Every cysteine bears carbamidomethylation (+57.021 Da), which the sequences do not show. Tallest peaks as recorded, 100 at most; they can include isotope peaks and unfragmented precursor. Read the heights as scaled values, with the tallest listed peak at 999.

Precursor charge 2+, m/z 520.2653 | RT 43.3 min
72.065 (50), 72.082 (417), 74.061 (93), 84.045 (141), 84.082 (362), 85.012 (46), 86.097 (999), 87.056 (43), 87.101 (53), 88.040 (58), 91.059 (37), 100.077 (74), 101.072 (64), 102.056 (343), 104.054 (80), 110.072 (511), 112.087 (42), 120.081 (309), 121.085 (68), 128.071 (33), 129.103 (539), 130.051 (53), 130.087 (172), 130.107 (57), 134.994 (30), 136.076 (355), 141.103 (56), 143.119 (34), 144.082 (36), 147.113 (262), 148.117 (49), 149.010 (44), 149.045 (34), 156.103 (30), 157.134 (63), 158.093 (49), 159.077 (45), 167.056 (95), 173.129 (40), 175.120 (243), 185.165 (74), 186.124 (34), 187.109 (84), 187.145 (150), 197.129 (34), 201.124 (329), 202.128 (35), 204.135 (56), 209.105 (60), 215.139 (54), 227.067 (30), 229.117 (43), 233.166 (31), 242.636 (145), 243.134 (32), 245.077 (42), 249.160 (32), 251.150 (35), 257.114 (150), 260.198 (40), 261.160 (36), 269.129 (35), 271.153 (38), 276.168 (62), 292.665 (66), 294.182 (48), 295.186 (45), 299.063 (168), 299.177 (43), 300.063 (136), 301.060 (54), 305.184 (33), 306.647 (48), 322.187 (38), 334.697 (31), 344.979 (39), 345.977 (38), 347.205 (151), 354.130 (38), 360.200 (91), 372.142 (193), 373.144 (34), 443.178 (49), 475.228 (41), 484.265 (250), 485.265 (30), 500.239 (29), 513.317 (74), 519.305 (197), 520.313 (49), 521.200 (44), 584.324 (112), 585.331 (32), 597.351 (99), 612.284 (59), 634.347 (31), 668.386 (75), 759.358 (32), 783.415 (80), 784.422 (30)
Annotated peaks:
* 175.120 = y1 +R
* 276.168 = y2 +T
* 347.205 = y3 +A
* 484.265 = y4 +H
* 242.636 = y4++
* 597.351 = y5 +L
* 299.177 = y5++
* 668.386 = y6 +A
* 334.697 = y6++
* 783.415 = y7 +D
* 128.071 = b1 +[+27.9949]-V
* 257.114 = b2 +E
* 372.142 = b3 +D
* 443.178 = b4 +A
* 158.093 = y1-NH3
* 354.130 = b3-H2O
* 100.077 = a1
* 229.117 = a2
* 322.187 = internal ALH
* 72.082 = imm V
* 74.061 = imm T
* 84.045 = imm E-H2O
* 86.097 = imm L/I
* 88.040 = imm D
* 102.056 = imm E
* 110.072 = imm H
* 112.087 = imm R-NH3
* 87.101 = imm L/I isotope
* 373.144 = b3 isotope
* 485.265 = y4 isotope
* 784.422 = y7 isotope
Leading candidate: [+27.9949]-VEDALHATR [good]
Elemental formula: C43H70N14O16; Calculated monoisotopic mass: 1038.5094 Da; Mass error: +6.4 ppm; Cleavages seen: 8 of 8; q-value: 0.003; Observed mass: 1038.516 Da

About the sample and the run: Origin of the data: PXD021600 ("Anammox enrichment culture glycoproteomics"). Species in the dataset: Candidatus Kuenenia stuttgartensis and Candidatus Brocadia sapporoensis. Conditions of this sample: material: enrichment culture biomass. Enzyme used for proteolysis: trypsin. The instrument in this experiment was Q Exactive; ions were fragmented by HCD.